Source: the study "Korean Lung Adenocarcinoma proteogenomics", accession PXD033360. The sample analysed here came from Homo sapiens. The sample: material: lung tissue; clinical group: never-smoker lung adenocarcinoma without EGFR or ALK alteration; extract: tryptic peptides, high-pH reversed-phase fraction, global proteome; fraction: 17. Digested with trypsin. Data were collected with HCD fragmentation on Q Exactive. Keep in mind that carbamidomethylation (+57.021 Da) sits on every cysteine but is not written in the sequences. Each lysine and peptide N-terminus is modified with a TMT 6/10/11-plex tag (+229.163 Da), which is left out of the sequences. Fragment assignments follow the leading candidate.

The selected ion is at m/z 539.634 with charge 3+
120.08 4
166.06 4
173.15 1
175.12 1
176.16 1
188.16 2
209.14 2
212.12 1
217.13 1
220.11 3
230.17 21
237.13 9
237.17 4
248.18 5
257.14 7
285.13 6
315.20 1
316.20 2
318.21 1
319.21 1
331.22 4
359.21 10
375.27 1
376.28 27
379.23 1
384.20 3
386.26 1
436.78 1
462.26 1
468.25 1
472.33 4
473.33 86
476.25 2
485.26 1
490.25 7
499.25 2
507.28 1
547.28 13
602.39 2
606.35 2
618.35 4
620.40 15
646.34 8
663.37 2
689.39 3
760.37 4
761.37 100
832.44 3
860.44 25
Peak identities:
mz,ion
761.37,b5
473.33,y2
376.28,y1
860.44,b6
230.17,intact tag
620.40,y3
547.28,b3
359.21,b1
237.13,internal-VH
646.34,b4
257.14,internal-HF-CO
490.25,b2
285.13,internal-HF
120.08,imm(F)
237.17,y2++
618.35,a4
331.22,a1
832.44,a6
384.20,internal-VHF
209.14,internal-VH-CO
499.25,b7++
602.39,y3-H2O
379.23,y4++
462.26,a2
Proposed peptide: EMGVDVHFPK
Reliability: near certain
Modified residues: only the fixed ones
Molecular formula: C68[13C]8H119N15[15N]2O19S
Bonds covered: 9 of 9
Precursor neutral mass: 1615.880 Da
Order not shown by the fragments: none